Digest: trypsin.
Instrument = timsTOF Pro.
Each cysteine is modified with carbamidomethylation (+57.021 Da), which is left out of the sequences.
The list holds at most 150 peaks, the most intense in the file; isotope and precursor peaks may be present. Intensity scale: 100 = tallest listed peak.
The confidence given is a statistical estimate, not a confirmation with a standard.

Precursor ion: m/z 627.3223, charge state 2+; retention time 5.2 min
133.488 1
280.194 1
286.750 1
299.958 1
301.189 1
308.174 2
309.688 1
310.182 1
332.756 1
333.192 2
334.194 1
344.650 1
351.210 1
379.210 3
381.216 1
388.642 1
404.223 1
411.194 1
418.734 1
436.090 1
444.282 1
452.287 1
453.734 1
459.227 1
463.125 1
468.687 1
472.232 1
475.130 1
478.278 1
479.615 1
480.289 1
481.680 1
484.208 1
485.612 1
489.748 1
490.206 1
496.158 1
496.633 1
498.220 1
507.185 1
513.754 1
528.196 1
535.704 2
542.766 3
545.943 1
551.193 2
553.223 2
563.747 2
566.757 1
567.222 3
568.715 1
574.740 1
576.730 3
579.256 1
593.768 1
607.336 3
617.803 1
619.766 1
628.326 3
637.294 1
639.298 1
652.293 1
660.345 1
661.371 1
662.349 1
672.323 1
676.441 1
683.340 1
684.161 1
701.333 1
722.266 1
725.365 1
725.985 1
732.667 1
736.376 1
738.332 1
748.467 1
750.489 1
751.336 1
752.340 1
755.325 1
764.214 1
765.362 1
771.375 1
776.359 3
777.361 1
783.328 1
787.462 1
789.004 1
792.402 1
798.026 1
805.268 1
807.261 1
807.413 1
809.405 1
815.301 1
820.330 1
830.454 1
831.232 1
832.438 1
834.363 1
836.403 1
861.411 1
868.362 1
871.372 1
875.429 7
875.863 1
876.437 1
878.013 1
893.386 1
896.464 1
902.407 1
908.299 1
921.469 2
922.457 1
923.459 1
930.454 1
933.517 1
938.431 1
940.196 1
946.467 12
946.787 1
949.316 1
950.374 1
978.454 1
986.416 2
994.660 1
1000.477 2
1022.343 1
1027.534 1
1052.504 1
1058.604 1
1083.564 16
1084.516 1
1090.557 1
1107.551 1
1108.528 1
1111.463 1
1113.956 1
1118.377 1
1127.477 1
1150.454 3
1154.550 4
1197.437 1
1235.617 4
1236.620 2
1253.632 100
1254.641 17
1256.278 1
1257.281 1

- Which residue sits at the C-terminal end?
  Lysine (K)

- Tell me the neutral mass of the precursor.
  Applying (m/z − 1.00728) × 2 yields 1252.630 Da.

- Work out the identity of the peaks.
  333.19  y(2) +WK
776.36  y(6)
875.43  y(7) +V
946.47  y(8) +A
308.17  b(3) +VAH
379.21  b(4) +A
478.28  b(5) +V
1253.63  prec
334.19  y(2) 13C
777.36  y(6) 13C
876.44  y(7) 13C
1254.64  prec 13C

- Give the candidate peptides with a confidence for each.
  VAHAVEEANWK
Match probability: 99%
Alternatives: none close